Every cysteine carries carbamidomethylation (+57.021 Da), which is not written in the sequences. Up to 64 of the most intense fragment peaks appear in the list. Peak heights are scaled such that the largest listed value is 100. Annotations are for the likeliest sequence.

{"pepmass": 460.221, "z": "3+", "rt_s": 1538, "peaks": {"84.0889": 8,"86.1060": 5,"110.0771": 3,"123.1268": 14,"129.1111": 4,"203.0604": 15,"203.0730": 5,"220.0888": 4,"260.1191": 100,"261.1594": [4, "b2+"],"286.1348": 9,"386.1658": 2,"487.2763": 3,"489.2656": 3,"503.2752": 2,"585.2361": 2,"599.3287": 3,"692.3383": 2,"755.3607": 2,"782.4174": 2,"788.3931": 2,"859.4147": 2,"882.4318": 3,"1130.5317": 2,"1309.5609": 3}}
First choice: LFGNSNNNNSGLK
Reliability: 0.60
Other possibilities: something unlisted (prob. 0.40)
Observed mass: 1377.641 Da

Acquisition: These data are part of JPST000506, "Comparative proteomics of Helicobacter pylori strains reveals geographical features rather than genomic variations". Protein cleavage by trypsin.